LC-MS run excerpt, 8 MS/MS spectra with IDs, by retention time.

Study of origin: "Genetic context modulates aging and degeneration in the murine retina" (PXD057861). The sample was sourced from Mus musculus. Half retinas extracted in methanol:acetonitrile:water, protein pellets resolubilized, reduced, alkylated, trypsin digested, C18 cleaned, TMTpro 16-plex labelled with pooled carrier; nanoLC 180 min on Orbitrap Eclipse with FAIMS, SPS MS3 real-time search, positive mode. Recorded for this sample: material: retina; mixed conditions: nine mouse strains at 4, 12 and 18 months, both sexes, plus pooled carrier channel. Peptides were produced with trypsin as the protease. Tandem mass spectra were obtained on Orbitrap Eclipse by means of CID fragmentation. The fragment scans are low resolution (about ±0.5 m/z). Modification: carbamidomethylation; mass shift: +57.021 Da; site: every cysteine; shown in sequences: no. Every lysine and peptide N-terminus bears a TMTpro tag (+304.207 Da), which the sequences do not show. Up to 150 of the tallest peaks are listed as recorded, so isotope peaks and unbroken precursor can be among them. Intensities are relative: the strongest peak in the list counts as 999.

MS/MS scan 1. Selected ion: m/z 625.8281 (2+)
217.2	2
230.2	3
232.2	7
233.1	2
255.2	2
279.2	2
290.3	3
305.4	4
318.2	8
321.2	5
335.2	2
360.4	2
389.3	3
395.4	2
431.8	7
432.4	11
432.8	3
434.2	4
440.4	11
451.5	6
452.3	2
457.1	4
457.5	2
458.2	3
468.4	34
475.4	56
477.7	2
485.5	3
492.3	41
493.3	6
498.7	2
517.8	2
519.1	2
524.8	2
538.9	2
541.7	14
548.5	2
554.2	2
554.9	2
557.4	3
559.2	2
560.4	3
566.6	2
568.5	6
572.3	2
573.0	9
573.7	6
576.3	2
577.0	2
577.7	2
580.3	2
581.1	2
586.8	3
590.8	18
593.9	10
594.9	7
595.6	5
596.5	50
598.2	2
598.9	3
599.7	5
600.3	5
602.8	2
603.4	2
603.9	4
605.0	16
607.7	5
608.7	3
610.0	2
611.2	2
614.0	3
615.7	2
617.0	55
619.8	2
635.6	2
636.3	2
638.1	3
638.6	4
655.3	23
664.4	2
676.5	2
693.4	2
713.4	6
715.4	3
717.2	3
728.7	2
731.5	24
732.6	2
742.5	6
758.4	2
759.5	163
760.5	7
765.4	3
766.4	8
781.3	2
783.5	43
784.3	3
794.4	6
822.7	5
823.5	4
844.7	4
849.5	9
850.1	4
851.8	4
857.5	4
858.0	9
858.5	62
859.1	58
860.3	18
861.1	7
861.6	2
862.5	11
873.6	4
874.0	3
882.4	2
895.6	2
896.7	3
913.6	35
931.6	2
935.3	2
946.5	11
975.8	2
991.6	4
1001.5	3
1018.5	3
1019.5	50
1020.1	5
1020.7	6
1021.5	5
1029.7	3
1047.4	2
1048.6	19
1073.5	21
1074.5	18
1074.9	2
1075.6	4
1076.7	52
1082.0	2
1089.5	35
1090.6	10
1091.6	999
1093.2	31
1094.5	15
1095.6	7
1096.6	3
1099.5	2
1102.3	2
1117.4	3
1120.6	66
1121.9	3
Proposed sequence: YQYPGYR - 99%
Theoretical neutral mass: 1249.6416 Da
Explained intensity: 24%
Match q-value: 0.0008
Cleavage: one end was not made by the enzyme
Order not fixed by the main ion series: P4-G5
Explained peaks:
y4: 492.3
y5: 655.3
y6: 783.5
b1: 468.4
b2: 596.5
b3: 759.5
b5: 913.6
b6: 1076.7
y4-NH3: 475.4
a3: 731.5
p-H2O 2+: 617.0
y4 isotope: 493.3
b3 isotope: 760.5
y6 isotope: 784.3

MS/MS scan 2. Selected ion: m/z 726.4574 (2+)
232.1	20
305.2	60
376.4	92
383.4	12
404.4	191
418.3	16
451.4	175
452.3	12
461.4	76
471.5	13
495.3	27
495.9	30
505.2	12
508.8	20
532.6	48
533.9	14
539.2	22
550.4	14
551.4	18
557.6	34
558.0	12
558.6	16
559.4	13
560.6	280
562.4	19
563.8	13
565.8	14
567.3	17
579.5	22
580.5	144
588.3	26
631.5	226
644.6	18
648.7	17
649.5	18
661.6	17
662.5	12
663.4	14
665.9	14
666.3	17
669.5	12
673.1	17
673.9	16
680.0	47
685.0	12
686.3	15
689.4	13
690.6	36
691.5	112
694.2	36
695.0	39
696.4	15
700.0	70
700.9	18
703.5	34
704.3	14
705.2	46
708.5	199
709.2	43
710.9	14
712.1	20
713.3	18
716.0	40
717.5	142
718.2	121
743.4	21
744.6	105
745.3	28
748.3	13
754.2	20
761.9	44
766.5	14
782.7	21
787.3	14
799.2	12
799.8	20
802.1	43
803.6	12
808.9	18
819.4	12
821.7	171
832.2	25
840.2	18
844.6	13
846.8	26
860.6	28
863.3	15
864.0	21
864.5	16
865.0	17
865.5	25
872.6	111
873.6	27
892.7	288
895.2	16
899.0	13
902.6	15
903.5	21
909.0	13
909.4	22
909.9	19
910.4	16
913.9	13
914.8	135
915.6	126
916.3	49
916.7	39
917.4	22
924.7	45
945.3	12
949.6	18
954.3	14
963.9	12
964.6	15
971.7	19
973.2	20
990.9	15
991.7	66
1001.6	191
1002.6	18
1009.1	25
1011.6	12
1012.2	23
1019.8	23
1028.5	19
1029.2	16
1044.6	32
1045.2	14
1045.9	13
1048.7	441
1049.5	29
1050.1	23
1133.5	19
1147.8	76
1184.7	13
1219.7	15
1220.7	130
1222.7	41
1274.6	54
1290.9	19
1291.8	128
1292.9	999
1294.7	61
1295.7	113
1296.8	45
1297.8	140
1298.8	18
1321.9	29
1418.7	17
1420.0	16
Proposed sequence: VGVALQEK - 99%
Theoretical neutral mass: 1450.9005 Da
Explained intensity: 40%
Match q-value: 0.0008
Cleavage: one end was not made by the enzyme
Order not fixed by the main ion series: none
Explained peaks:
y1: 451.4
y2: 580.5
y3: 708.5
y4: 821.7
y5: 892.7
y6: 991.7
y7: 1048.7
b1: 404.4
b2: 461.4
b3: 560.6
b4: 631.5
b5: 744.6
b6: 872.6
b7: 1001.6
y3-H2O: 690.6
y3-NH3: 691.5
a1: 376.4
p-H2O 2+: 717.5
y1 isotope: 452.3
b6 isotope: 873.6
b7 isotope: 1002.6
y7 isotope: 1049.5

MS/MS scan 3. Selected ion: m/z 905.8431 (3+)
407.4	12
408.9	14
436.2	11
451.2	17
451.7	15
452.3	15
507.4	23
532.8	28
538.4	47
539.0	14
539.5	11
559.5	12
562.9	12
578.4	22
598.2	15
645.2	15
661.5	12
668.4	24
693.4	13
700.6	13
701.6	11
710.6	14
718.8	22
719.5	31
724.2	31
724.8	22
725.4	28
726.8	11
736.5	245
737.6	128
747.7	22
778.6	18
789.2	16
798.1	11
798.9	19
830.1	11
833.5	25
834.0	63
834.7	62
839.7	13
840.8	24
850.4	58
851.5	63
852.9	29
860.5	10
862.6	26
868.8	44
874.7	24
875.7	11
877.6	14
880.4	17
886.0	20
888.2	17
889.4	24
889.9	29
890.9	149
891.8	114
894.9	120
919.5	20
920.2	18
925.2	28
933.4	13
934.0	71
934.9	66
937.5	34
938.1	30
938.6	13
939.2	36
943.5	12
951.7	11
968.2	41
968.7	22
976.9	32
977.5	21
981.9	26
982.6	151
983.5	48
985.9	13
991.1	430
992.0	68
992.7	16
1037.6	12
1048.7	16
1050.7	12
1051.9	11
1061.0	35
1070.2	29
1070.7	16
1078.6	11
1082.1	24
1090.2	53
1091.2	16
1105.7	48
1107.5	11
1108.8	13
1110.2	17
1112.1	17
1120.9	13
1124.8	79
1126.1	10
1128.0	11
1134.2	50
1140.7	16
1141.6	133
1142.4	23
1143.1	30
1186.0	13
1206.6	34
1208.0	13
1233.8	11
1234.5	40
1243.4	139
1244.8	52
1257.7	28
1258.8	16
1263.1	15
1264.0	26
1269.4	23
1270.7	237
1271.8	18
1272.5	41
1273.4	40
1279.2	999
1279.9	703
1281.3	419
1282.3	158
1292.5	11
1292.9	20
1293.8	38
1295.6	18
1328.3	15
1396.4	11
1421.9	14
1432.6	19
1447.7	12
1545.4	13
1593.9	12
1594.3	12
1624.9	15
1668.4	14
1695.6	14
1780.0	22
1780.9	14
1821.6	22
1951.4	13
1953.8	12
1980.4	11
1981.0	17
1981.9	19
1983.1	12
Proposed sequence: MAAFNERPIIFALSNPTSK - 90%
Theoretical neutral mass: 2714.5075 Da
Explained intensity: 10%
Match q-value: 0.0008
Cleavage: one end was not made by the enzyme
Order not fixed by the main ion series: M1-A2, F4-N5, R7-L13, P16-T17, S18-K19
Explained peaks:
y2: 538.4
y4: 736.5
y5: 850.4
y6: 937.5
y13 2+: 874.7
y14 2+: 939.2
b2: 507.4
b3: 578.4
b13 2+: 889.9
y4-NH3: 719.5
y6-H2O: 919.5
y4 isotope: 737.6

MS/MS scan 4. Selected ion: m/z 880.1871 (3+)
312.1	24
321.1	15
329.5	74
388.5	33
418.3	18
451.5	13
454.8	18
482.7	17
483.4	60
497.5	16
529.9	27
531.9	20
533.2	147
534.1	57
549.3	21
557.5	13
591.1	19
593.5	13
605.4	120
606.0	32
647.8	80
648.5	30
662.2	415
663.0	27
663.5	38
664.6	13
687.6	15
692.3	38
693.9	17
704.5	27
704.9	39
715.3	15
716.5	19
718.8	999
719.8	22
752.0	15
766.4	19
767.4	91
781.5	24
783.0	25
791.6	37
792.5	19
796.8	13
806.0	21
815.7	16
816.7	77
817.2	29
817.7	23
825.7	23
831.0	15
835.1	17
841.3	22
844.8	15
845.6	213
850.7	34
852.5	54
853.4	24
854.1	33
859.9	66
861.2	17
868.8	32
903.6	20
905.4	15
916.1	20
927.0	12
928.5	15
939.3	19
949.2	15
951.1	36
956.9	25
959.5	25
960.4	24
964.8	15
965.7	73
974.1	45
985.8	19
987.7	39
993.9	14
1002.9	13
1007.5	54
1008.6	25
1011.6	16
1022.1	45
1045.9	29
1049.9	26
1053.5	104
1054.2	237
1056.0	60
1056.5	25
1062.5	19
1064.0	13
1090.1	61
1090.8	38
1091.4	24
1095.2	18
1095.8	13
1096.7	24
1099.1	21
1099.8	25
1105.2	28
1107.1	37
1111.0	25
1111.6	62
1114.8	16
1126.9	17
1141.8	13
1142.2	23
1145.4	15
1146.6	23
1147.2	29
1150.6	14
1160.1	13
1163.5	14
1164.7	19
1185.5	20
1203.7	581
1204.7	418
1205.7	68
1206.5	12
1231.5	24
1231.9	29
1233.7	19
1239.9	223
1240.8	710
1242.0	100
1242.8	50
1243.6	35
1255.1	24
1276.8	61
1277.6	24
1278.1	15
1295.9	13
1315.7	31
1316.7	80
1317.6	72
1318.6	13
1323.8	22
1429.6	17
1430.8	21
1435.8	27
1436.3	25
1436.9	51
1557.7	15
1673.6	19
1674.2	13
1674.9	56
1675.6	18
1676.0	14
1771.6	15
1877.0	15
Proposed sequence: LDKPFLLPVESVYSIPGR - 99%
Theoretical neutral mass: 2637.5391 Da
Explained intensity: 43%
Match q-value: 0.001
Cleavage: one end was not made by the enzyme
Order not fixed by the main ion series: L1-D2, E10-S11, Y13-R18
Explained peaks:
y7: 791.6
y9: 1007.5
y11: 1203.7
y12: 1316.7
y16 2+: 1053.5
b2: 533.2
b3: 965.7
b3 2+: 483.4
b4 2+: 531.9
b5 2+: 605.4
b6 2+: 662.2
b7 2+: 718.8
b8 2+: 767.4
b9 2+: 816.7
b12 2+: 974.1
b2 isotope: 534.1
y7 isotope: 792.5
y9 isotope: 1008.6
y11 isotope: 1204.7
y12 isotope: 1317.6

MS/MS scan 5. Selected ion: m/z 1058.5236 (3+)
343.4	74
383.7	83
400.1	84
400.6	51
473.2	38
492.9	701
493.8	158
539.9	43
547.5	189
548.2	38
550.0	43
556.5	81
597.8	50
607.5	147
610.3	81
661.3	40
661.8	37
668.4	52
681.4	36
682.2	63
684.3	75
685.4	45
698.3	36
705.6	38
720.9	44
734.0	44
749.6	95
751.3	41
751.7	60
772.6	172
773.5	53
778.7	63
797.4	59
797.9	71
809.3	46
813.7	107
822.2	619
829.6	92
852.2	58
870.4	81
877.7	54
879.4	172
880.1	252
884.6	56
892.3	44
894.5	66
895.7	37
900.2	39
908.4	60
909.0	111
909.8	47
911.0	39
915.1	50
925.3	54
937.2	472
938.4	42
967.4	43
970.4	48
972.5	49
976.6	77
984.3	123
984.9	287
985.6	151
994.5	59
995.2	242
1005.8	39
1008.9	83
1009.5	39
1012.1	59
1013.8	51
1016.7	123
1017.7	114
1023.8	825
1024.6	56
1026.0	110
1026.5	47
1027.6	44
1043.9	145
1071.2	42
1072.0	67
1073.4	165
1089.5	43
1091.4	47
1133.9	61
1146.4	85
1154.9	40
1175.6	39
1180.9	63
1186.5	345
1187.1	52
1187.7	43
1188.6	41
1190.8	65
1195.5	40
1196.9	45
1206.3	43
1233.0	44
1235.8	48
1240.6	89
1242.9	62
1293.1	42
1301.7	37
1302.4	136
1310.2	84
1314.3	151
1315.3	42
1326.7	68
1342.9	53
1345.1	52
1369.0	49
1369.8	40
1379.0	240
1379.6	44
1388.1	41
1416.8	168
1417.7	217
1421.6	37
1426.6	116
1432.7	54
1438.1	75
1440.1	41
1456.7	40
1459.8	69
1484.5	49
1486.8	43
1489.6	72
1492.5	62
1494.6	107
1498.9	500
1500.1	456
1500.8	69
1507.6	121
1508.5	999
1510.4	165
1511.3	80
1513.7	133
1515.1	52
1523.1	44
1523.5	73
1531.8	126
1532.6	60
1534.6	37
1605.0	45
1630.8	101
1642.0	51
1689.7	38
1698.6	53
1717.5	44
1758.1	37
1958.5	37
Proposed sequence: LEFTIYDDDDVSPFLDGLEERPQR - 99%
Theoretical neutral mass: 3172.5525 Da
Explained intensity: 27%
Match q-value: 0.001
Cleavage: one end was not made by the enzyme
Order not fixed by the main ion series: L1-E2, T4-D7, P13-D16, G17-E20, P22-R24
Explained peaks:
y3: 400.1
y4: 556.5
y8 2+: 492.9
y12: 1456.7
y13 2+: 772.6
y14 2+: 822.2
y15 2+: 879.4
y16 2+: 937.2
y17 2+: 994.5
y21 2+: 1240.6
y22 2+: 1314.3
b2: 547.5
b7: 1186.5
b8: 1301.7
b9: 1416.8
b10: 1531.8
b11: 1630.8
y17-H2O 2+: 985.6
b10-H2O: 1513.7
y23 2+ or b21-H2O 2+: 1379.0

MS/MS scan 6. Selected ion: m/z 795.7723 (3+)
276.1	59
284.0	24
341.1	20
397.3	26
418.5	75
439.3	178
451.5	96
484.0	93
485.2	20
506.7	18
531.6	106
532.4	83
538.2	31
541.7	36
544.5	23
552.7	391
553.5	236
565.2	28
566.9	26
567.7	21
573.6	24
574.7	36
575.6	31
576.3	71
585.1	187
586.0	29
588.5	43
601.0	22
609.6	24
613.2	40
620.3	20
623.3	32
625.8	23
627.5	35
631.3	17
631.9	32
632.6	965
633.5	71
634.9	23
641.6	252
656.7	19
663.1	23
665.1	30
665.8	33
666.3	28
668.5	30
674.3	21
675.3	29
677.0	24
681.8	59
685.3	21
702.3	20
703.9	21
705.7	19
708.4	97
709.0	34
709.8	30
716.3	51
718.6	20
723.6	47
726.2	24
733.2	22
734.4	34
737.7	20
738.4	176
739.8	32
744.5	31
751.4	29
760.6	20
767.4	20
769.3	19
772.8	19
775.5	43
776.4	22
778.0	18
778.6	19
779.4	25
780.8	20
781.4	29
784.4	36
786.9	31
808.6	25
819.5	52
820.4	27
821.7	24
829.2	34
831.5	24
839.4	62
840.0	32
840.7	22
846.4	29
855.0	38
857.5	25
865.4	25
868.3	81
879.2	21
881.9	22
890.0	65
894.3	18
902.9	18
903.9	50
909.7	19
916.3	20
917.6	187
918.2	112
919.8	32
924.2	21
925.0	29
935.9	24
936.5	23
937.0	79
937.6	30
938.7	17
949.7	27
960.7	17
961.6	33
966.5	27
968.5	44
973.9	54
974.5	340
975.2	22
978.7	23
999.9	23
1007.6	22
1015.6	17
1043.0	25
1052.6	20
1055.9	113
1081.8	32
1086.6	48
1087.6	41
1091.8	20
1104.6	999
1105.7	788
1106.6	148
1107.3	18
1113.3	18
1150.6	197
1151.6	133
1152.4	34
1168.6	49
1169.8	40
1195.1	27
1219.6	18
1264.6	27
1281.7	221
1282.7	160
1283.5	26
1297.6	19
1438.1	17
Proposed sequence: IIGSSGFDSIPADLGVLYTR - 99%
Theoretical neutral mass: 2384.2912 Da
Explained intensity: 58%
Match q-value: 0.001
Cleavage: one end was not made by the enzyme
Order not fixed by the main ion series: S4-G6, D13-L14, T19-R20
Explained peaks:
y2: 276.1
y3: 439.3
y6: 708.4
y8: 936.5
y9: 1007.6
y10: 1104.6
b1: 418.5
b2: 531.6
b3: 588.5
b6: 819.5
b7 2+: 484.0
b8: 1081.8
b9: 1168.6
b9 2+: 585.1
b10: 1281.7
b10 2+: 641.6
b15 2+: 868.3
b16 2+: 917.6
b17 2+: 974.5
b18 2+: 1055.9
b9-H2O: 1150.6
b10-H2O 2+: 632.6
y10 2+ or y4: 552.7
b6 isotope: 820.4
y10 isotope: 1105.7
b9-H2O isotope: 1151.6
b10 isotope: 1282.7

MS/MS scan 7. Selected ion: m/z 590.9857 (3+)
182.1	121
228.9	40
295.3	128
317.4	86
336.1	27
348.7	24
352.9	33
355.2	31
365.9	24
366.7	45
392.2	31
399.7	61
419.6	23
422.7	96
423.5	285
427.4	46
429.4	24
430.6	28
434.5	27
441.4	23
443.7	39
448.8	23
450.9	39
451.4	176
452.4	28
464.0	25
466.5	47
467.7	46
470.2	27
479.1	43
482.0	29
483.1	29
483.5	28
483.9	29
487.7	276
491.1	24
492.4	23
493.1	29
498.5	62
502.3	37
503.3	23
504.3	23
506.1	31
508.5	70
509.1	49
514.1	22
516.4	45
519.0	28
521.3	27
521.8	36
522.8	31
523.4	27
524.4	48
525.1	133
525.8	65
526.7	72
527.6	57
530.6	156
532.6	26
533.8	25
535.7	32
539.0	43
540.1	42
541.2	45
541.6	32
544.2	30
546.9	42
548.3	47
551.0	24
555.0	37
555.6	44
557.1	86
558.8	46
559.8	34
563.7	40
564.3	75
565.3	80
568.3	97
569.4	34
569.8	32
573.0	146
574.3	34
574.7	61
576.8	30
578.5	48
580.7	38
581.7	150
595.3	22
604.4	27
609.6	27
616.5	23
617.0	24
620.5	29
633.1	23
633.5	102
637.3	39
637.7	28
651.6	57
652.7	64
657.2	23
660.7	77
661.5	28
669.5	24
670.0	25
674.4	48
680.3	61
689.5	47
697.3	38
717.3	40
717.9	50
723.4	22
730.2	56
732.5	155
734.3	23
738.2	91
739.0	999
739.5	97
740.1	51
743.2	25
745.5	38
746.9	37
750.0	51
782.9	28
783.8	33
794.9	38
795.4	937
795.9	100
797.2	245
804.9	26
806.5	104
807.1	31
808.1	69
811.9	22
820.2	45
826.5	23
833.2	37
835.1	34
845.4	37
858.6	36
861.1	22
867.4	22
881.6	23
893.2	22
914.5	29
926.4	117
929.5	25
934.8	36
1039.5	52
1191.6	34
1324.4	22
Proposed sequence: SLQVLEGCWVLY - 90%
Theoretical neutral mass: 1769.9347 Da
Explained intensity: 37%
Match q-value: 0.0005
Cleavage: one end was not made by the enzyme
Order not fixed by the main ion series: L2-Q3, G7-C8, W9-V10
Explained peaks:
y1: 182.1
y2: 295.3
y6: 797.2
y7: 926.4
y8: 1039.5
b1: 392.2
b3: 633.5
b3 2+: 317.4
b4: 732.5
b5 2+: 423.5
b6 2+: 487.7
b8: 1191.6
b10 2+: 739.0
b11 2+: 795.4

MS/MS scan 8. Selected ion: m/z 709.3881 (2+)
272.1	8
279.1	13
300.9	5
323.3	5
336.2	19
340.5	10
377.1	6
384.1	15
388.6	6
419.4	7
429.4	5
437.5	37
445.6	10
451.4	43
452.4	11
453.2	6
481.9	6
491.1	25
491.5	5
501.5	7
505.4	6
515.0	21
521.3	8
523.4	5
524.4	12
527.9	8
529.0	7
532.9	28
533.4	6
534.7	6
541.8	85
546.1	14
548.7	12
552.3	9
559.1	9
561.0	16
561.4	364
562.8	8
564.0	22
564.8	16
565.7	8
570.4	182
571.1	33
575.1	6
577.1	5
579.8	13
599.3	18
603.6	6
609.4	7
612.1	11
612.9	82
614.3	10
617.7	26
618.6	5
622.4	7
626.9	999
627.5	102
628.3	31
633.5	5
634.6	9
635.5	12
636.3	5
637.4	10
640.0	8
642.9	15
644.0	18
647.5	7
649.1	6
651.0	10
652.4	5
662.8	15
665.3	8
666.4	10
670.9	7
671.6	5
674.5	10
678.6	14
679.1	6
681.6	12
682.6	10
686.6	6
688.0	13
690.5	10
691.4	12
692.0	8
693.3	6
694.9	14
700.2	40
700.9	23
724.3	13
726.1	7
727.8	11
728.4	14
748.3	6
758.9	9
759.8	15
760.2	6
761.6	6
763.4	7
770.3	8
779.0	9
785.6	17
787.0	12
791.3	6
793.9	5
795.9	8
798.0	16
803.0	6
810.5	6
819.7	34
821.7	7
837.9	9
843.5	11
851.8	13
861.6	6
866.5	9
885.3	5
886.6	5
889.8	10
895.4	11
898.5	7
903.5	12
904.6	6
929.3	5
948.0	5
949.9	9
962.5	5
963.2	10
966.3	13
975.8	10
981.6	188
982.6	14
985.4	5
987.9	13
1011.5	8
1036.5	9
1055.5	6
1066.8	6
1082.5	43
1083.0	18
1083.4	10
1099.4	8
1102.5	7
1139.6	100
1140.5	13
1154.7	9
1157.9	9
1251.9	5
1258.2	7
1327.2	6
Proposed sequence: FFEGPVTGIF - 99%
Theoretical neutral mass: 1416.7614 Da
Explained intensity: 12%
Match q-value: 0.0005
Cleavage: one end was not made by the enzyme
Order not fixed by the main ion series: F1-F2, E3-V6, I9-F10
Explained peaks:
y4: 437.5
y8: 819.7
b6: 981.6
b7: 1082.5
b8: 1139.6
b6 isotope: 982.6
b8 isotope: 1140.5